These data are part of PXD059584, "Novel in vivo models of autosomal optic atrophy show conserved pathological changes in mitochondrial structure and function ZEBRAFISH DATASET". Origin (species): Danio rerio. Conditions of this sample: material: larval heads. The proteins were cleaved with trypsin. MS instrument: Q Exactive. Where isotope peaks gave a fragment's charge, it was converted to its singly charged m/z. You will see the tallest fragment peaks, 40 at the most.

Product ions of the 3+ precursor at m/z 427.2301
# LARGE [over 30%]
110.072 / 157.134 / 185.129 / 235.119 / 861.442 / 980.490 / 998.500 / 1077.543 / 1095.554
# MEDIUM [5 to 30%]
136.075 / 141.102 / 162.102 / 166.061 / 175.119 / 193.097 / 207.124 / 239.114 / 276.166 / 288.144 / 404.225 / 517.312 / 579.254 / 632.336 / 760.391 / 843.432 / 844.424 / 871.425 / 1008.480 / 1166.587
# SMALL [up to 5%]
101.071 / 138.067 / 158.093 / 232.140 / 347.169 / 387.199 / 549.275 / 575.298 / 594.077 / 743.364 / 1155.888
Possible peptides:
- IAPHTQDLQTR, firm, 99%
Modifications: none; Mass error: +0.3 ppm; Bond coverage: 10 of 10; Precursor neutral mass: 1278.668 Da
Fragment matches:
101.071  immonium Q
110.072  immonium H
157.134  a2
158.093  y1-NH3
175.119  y1
185.129  b2
207.124  PH-CO internal
235.119  PH internal
239.114  HT internal
276.166  y2
387.199  y3-NH3
404.225  y3
517.312  y4
579.254  PHTQD internal
632.336  y5
743.364  y6-NH3
760.391  y6
843.432  y7-H2O
861.442  y7
980.490  y8-H2O
998.500  y8
1077.543  y9-H2O
1095.554  y9
1166.587  y10